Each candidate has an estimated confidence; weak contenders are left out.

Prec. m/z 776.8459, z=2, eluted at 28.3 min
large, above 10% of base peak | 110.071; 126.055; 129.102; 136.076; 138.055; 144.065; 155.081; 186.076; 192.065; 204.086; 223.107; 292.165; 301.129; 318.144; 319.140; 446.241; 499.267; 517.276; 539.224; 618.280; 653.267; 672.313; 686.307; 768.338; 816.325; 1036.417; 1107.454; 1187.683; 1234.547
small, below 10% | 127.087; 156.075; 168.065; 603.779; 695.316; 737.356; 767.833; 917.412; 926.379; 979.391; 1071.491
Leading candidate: PGYKAGYYNGYHY
ID confidence: 99%
Not ruled out: -
Error: -0.7 ppm
Explained intensity: 65%
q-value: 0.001
Protein's organism: Diaphorina citri
Neutral mass: 1551.677 Da
Residues whose order the peaks leave open: P1-G2
Assigned peaks: 110.07 H immonium, 127.09 a2+, 136.08 Y immonium, 155.08 b2+, 292.17 int. YK, 301.13 y2-H2O+, 318.14 b3+, 319.14 y2+, 446.24 b4+, 499.27 b5-H2O+, 517.28 b5+, 539.22 y4+, 618.28 y10++, 653.27 y5+, 686.31 b12++, 737.36 b7+, 767.83 parent-H2O++, 768.34 parent-NH3++, 816.33 y6+, 979.39 y7+, 1036.42 y8+, 1071.49 b10+, 1107.45 y9+, 1234.55 b11+

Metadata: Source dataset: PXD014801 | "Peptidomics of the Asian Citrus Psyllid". Source organism: Diaphorina citri. Proteolytic digestion was not part of the sample preparation. Acquisition instrument: Orbitrap Fusion Lumos.